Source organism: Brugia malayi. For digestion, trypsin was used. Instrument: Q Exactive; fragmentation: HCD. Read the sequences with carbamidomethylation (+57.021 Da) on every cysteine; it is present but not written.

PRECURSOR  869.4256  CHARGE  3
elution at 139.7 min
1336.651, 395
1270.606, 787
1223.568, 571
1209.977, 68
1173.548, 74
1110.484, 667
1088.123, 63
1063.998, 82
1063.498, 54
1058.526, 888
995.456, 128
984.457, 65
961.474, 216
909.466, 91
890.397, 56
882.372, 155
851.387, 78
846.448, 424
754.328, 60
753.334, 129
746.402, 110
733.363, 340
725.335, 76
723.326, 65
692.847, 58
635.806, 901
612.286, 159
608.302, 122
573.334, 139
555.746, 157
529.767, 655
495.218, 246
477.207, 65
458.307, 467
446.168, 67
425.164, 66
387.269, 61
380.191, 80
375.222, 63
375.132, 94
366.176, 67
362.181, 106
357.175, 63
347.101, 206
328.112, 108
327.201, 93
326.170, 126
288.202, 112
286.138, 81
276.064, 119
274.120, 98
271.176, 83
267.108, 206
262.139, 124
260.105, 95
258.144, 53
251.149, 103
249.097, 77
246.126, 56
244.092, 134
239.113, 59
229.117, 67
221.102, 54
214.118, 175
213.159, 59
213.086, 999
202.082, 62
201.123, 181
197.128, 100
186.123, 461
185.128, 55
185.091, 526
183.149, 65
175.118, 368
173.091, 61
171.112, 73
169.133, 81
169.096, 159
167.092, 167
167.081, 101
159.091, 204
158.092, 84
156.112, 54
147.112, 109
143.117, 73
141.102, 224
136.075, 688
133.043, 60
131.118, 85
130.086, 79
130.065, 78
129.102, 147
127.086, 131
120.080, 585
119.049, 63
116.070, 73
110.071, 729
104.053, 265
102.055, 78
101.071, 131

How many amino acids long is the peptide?
23 amino acid residues.

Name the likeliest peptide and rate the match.
GAMQDLHELDIIPDPDICDAVLR, probability 0.99

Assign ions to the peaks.
a2+ 101.071
imm. E 102.055
imm. M 104.053
imm. H 110.071
imm. C(cam) 133.043
internal-AV-CO 143.117
y1-NH3+ 158.092
internal-AV 171.112
y1+ 175.118
internal-PD-CO 185.091
internal-DL-CO 201.123
internal-PD 213.086
internal-VL 213.159
internal-DL 229.117
internal-HE-CO 239.113
internal-QD 244.092
internal-IC-CO 246.126
internal-HE-H2O 249.097
internal-LH 251.149
b3+ 260.105
internal-HE 267.108
y2-NH3+ 271.176
internal-IC 274.120
internal-CD 276.064
internal-DAV 286.138
y2+ 288.202
internal-IPD 326.170
internal-DPD 328.112
internal-CDA 347.101
internal-QDL 357.175
internal-LHE-H2O 362.181
internal-DLH 366.176
internal-MQD 375.132
internal-LHE 380.191
y3+ 387.269
internal-PDPD 425.164
internal-AMQD 446.168
y4+ 458.307
internal-DLHE 495.218
y9++ 529.767
b10++ 555.746
y5+ 573.334
b11++ 612.286
y11++ 635.806
a7+ 725.335
y6+ 733.363
b7+ 753.334
y7+ 846.448
b8+ 882.372
y8+ 961.474
b9+ 995.456
y9+ 1058.526
b10+ 1110.484
y10+ 1173.548
b11+ 1223.568
y11+ 1270.606
b12+ 1336.651

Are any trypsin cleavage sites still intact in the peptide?
The peptide contains none.